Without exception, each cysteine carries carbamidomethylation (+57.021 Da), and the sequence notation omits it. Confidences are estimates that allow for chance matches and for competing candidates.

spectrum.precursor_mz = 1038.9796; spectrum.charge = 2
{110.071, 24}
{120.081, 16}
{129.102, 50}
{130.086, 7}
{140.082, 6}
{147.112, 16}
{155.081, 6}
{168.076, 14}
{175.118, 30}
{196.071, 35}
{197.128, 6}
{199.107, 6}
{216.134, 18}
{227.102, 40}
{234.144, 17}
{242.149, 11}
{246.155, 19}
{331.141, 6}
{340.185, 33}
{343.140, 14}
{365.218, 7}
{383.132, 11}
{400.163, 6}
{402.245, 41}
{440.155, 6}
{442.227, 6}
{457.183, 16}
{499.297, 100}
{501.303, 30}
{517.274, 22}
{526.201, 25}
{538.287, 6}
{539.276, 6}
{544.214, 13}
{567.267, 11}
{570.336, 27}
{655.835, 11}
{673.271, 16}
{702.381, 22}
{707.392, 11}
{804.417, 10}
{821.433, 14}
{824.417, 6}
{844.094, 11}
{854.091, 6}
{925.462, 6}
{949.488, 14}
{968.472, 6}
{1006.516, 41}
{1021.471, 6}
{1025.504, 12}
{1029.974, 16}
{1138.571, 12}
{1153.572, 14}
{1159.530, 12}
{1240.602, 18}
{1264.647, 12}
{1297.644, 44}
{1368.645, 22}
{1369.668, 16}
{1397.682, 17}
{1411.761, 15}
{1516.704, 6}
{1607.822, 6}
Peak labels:
499.30,y5
1297.64,y15
402.25,y4
1006.52,y12
196.07,b2-H2O
175.12,y1
570.34,y6
110.07,immonium H
246.16,y2
1240.60,y14
120.08,immonium F
457.18,b5-H2O
1029.97,precursor-H2O++
1153.57,y13
949.49,y11
821.43,y9
343.14,b3-H2O
544.21,b6-H2O
707.39,y7
804.42,y9-NH3
400.16,b4-H2O
155.08,PG internal
Possible peptides:
#1 [Acetyl]-GNFGGSFAGSFGGAGGHAPGVAR | 0.99
PTMs: acetylation on the N-terminus
Calculated mass: 2075.9562 Da
Explained intensity: 48%
Species: Homo sapiens
Measured neutral mass: 2075.945 Da
Order not fixed by the main ion series: G1-A8, G13-A14, G20-V21

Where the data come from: Biological source: Homo sapiens. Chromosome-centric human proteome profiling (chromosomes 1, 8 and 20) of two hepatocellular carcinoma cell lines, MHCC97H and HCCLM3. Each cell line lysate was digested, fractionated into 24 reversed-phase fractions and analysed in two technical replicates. Sample details: run type: fraction series; strain: MHCC97H; material: cells; health: hepatocellular carcinoma; method: Q Exactive, data-dependent LC-MS/MS. Note that fragmentation was by HCD.